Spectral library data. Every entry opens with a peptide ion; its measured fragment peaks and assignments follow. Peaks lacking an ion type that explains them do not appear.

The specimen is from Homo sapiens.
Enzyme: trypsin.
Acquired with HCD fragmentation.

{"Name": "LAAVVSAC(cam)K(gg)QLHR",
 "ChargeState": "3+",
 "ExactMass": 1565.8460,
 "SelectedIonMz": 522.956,
 "MZ": [143.118,157.133,171.113,175.119,185.128,242.150,256.165,270.181,312.178,425.262,478.249,513.769,553.319,557.282,606.817,656.351,691.870,727.389,795.453,955.485,1026.520,1113.560,1212.630],
 "rel": [41,90,34,41,100,24,43,11,29,14,14,28,17,77,96,35,56,47,13,24,24,64,22],
 "ion": ["internal AV-CO","a2","internal AV","y1","b2","internal QL","b3","internal AVV","y2","y3","y6²⁺","y7²⁺","y4","y8²⁺","y9²⁺","y10²⁺","y11²⁺","y12²⁺","y5","y6","y7","y8","y9"]}
Match confidence: 0.99

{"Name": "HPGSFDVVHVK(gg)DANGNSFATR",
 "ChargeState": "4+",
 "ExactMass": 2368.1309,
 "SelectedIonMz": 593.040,
 "MZ": [120.080,155.081,175.119,209.140,235.121,237.137,247.639,259.139,276.167,347.204,488.736,494.273,581.305,641.262,695.349,735.348,740.332,752.370,839.404],
 "rel": [42,10,16,13,52,15,10,10,20,100,19,66,74,14,25,14,17,32,20],
 "ion": ["immonium F","internal PG","y1","internal VH-CO","b2","internal VH","y4²⁺","y2-NH3","y2","y3","b9²⁺","y4","y5","b6","y6","y7-NH3","b7","y7","b8"]}
Match confidence: 0.99

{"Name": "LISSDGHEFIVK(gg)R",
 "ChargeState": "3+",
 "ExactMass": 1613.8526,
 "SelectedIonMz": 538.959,
 "MZ": [120.081,175.119,199.181,227.175,417.258,516.325,521.793,550.304,607.820,629.409,642.329,651.332,685.844,694.850,742.384,751.392,776.479,905.521],
 "rel": [4,6,58,11,4,9,10,9,8,9,2,11,8,100,3,19,17,19],
 "ion": ["immonium F","y1","a2","b2","y2","y3","y7²⁺","y8²⁺","y9²⁺","y4","y10-H2O²⁺","y10²⁺","y11-H2O²⁺","y11²⁺","y12-H2O²⁺","y12²⁺","y5","y6"]}
Match confidence: 0.99